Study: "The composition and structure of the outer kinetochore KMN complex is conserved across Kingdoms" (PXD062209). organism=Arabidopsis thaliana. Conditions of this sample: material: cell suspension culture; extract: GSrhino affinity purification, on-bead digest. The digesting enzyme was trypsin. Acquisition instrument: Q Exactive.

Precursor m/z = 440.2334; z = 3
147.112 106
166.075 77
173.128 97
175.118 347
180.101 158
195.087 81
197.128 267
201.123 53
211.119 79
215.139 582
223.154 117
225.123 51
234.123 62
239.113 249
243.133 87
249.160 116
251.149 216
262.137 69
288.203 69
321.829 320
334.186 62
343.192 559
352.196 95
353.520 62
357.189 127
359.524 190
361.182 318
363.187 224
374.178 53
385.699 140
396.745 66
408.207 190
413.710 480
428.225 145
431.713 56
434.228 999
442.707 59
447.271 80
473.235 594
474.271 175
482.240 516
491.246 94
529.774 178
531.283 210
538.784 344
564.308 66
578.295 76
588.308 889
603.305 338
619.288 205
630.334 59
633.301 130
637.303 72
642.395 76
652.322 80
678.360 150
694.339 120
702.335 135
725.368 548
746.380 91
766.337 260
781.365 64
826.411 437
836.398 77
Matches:
#1 ELLHTHGGLGER (0.99)
Modified residues: none
Error: -0.4 ppm
Intensity explained: 66%
Bond coverage: 9 of 11
Order not shown by the fragments: E1-L2, G10-E11
Fragment annotation: y1 at 175.12, int HG at 195.09, int HT-CO at 211.12, a2 at 215.14, int LH-CO at 223.15, b2-H2O at 225.12, int HT at 239.11, b2 at 243.13, int LH at 251.15, y9 3+ at 321.83, int LHT-H2O at 334.19, int LHT at 352.20, b6-H2O 2+ at 357.19, y10 3+ at 359.52, y3 at 361.18, y7 2+ at 363.19, b7-H2O 2+ at 385.70, y8 2+ at 413.71, p-H2O 3+ at 434.23, y9-H2O 2+ at 473.24, y4 at 474.27, y9 2+ at 482.24, y10-H2O 2+ at 529.77, y5 at 531.28, y10 2+ at 538.78, y6 at 588.31, y7 at 725.37, y8 at 826.41